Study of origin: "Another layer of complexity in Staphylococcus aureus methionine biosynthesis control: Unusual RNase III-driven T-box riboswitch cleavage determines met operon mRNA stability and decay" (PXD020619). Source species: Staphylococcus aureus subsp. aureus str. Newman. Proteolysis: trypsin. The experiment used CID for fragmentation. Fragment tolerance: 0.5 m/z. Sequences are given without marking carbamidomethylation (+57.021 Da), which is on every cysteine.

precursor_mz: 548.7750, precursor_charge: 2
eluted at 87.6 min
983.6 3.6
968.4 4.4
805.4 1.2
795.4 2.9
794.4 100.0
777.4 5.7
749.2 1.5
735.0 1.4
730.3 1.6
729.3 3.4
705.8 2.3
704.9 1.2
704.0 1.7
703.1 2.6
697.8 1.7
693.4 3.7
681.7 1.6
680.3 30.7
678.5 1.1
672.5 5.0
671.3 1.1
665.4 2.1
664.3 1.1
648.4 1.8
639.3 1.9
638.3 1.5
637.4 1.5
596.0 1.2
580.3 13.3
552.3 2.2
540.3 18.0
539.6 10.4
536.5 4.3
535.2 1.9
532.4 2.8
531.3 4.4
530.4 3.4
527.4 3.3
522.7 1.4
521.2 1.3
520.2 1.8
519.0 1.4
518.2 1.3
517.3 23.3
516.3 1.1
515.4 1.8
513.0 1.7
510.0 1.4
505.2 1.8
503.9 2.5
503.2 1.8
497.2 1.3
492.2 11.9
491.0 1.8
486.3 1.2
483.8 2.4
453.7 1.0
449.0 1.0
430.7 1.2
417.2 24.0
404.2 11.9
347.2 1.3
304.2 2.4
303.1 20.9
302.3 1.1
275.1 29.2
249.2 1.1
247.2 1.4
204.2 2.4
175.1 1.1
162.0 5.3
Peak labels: -
Likeliest peptide: unassigned